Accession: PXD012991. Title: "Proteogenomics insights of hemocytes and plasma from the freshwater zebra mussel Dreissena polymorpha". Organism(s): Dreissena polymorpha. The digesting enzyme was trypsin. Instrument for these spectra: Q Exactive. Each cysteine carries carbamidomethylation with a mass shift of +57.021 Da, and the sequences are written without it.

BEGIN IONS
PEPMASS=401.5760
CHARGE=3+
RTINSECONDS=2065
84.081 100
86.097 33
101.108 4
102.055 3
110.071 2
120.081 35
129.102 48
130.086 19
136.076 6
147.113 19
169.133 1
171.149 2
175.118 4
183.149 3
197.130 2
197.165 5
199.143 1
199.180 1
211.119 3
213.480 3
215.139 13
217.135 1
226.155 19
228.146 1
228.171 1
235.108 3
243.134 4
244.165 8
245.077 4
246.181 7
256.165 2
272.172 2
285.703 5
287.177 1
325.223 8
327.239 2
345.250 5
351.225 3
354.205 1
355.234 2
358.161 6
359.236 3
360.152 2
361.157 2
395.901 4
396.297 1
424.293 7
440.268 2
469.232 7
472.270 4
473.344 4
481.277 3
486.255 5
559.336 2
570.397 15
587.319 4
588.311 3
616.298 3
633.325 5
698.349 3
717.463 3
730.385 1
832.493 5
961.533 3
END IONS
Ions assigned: 147.113 (y1), 246.181 (y2), 345.250 (y3), 473.344 (y4), 570.397 (y5), 285.703 (y5++), 717.463 (y6), 359.236 (y6++), 832.493 (y7), 961.533 (y8), 481.277 (y8++), 486.255 (b4), 633.325 (b5), 730.385 (b6), 129.102 (y1-H2O), 130.086 (y1-NH3), 228.171 (y2-H2O), 327.239 (y3-H2O), 472.270 (y8-H2O++), 354.205 (b3-NH3), 469.232 (b4-NH3), 616.298 (b5-NH3), 101.108 (a1), 395.901 (precursor-NH3+++), 171.149 (int. VV-CO), 199.143 (int. VV), 215.139 (int. LE-CO), 226.155 (int. PK), 243.134 (int. LE), 245.077 (int. ED), 325.223 (int. PKV), 358.161 (int. LED), 360.152 (int. DFP), 424.293 (int. PKVV), 84.081 (imm(K-NH3)), 86.097 (imm(L/I)), 102.055 (imm(E)), 120.081 (imm(F))
Peptide call: KLEDFPKVVK, 0.99
Precursor error: -0.7 ppm
Bonds covered: 8 of 9
Measured neutral mass: 1201.706 Da
Order not shown by the fragments: K1-L2